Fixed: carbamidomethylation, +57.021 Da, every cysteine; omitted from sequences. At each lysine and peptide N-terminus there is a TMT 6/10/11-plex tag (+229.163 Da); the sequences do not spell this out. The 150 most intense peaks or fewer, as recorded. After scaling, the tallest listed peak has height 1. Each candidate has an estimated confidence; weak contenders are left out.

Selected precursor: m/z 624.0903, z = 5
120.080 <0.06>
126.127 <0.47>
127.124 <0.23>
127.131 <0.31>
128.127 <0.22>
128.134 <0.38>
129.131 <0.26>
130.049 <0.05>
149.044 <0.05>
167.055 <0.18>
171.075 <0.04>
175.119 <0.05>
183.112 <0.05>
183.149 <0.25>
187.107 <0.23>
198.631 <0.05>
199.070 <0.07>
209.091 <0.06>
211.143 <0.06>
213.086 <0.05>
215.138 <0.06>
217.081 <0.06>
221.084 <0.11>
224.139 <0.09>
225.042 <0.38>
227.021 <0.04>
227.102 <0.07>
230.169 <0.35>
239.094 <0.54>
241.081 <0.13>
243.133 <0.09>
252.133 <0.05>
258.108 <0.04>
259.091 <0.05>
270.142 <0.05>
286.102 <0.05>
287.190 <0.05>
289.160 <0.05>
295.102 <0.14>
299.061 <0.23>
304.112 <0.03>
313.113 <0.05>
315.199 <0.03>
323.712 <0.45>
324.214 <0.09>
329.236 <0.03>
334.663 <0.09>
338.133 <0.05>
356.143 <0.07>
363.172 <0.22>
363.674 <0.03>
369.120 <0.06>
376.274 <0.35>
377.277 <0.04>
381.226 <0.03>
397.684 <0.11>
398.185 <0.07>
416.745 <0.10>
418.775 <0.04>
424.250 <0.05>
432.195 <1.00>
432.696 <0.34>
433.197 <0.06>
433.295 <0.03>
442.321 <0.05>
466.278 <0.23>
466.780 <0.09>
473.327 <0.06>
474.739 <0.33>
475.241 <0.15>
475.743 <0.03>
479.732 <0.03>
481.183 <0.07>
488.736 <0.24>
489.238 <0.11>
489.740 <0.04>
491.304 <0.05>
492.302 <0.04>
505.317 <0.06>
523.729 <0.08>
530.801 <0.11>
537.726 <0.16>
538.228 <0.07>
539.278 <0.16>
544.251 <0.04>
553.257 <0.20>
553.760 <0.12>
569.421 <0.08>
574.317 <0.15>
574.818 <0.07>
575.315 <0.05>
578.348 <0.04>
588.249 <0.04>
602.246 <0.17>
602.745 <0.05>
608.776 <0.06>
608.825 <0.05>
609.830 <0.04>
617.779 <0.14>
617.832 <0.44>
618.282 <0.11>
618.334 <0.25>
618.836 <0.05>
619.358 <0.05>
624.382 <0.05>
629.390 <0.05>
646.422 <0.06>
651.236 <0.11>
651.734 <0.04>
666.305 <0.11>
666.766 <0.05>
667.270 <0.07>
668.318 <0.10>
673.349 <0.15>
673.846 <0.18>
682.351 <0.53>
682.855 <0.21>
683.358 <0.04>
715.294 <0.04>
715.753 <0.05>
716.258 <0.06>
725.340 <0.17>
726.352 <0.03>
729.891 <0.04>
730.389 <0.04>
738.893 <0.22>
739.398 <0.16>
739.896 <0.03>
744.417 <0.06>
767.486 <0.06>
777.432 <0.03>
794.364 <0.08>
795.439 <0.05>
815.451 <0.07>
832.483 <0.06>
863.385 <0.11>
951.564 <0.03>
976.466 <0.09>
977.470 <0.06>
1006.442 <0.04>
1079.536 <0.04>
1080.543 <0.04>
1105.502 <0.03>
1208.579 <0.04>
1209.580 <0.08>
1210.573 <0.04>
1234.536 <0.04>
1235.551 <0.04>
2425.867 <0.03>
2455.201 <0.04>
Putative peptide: GHDEGS[+79.9663]S[+79.9663]LEEPLIESSEVADNRK
Posterior probability: 0.99
Calculated mass: 3115.4154 Da | Mass error: -0.1 ppm | Intensity explained: 58% | Cleavages seen: 18 of 22 | Source protein: Zinc finger protein Helios (IKZF2, Q9UKS7) | Order not fixed by the main ion series: S6-E9, N21-R22
Peak labels: y1 (376.274), y3 (646.422), y3(2+) (323.712), y4(2+) (381.226), y5 (832.483), y5(2+) (416.745), y6(2+) (466.278), y7(2+) (530.801), y8(2+) (574.317), y9(2+) (617.832), y10(2+) (682.351), y11(2+) (738.893), y12(2+) (795.439), b1 (287.190), b2 (424.250), b3 (539.278), b3(2+) (270.142), b4 (668.318), b4(2+) (334.663), b5 (725.340), b5(2+) (363.172), b9(2+) (651.236), b10(2+) (715.753), y3-NH3 (629.390), y3-NH3(2+) (315.199), y4-NH3 (744.417), y5-NH3 (815.451), y9-H2O(2+) (608.825), y10-H2O(2+) (673.349), y10-NH3(2+) (673.846), y11-H2O(2+) (729.891), b6-H3PO4 (794.364), b6-H3PO4(2+) (397.684), b7-H3PO4(2+) (481.183), b8-H3PO4(2+) (537.726), b9-H3PO4(2+) (602.246), b10-H3PO4(2+) (666.766), b11-H3PO4(2+) (715.294), internal PL-CO (183.149), internal ES-H2O (199.070), internal EP-H2O (209.091), internal PL (211.143), internal LE-CO (215.138), internal ES (217.081), internal EP (227.102), internal EE-H2O (241.081), internal LE (243.133), internal EE (259.091), internal ESS-H2O (286.102), internal ESS (304.112), internal EEP-H2O (338.133), internal EEP (356.143), tag ion (230.169), reporter ion (126.127), reporter ion (127.124), reporter ion (127.131), reporter ion (128.127), reporter ion (128.134), reporter ion (129.131), y3(2+) M+1 (324.214), b5(2+) M+1 (363.674), y1 M+1 (377.277), b6-H3PO4(2+) M+1 (398.185), y6(2+) M+1 (466.780), b8-H3PO4(2+) M+1 (538.228), y8(2+) M+1 (574.818), y8(2+) M+2 (575.315), b9-H3PO4(2+) M+1 (602.745), y9(2+) M+1 (618.334), y9(2+) M+2 (618.836), b9(2+) M+1 (651.734), b10-H3PO4(2+) M+1 (667.270), y10(2+) M+1 (682.855), y10(2+) M+2 (683.358), b10(2+) M+1 (716.258), y11-H2O(2+) M+1 (730.389), y11(2+) M+1 (739.398), y11(2+) M+2 (739.896)

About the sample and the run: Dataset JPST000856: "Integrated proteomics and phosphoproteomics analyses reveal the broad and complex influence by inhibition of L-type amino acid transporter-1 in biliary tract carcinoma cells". The sample was obtained from Homo sapiens. Recorded for this sample: strain: KKU-055; material: biliary tract cancer cells; extract: IMAC phosphopeptide enrichment. Peptides were produced with trypsin as the protease. What were the spectra measured on? Q Exactive.